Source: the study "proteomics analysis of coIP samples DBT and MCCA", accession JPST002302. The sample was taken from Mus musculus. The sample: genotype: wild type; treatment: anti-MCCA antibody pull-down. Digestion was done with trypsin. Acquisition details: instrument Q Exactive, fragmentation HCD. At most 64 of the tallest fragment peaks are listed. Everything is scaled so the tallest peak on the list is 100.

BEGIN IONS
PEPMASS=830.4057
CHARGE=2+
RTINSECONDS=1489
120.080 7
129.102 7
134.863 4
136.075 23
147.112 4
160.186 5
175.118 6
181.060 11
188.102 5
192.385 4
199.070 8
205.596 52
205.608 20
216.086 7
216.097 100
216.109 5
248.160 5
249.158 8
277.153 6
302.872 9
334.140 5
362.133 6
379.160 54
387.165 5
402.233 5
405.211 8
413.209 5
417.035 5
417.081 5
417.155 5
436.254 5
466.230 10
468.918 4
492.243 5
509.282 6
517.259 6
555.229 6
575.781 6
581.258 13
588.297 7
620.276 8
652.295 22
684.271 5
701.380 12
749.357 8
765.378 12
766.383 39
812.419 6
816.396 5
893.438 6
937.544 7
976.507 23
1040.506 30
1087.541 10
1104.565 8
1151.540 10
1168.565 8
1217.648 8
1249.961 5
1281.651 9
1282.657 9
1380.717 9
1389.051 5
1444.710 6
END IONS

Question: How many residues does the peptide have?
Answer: 14 residues in total.

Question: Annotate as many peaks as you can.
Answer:
- y1, 147.112
- y2, 248.160
- y4, 466.230
- y5, 581.258
- y6, 652.295
- y7, 765.378
- y8, 893.438
- y9, 1040.506
- y10, 1168.565
- y11, 1281.651
- y12, 1444.710
- b2, 216.097
- b3, 379.160
- b4, 492.243
- y1-H2O, 129.102
- y4-CH4SO, 402.233
- y5-CH4SO, 517.259
- y6-CH4SO, 588.297
- y7-CH4SO, 701.380
- y9-CH4SO, 976.507
- y10-CH4SO, 1104.565
- y10-NH3, 1151.540
- y10-H2O 2+, 575.781
- y11-CH4SO, 1217.648
- y12-CH4SO, 1380.717
- b2-NH3, 199.070
- b3-NH3, 362.133
- b6-H2O, 749.357
- a2, 188.102
- YL-CO internal, 249.158
- YL internal, 277.153
- QYL internal, 405.211
- Imm-F, 120.080
- Imm-Y, 136.075
- y11 isotope, 1282.657

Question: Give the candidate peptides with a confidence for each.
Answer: SQYLQFQLADM(ox)ATK
Confidence in the match: almost certain, 99%

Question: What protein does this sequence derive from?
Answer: Isobutyryl-CoA dehydrogenase, mitochondrial (Acad8, Q9D7B6), residues 310 to 323.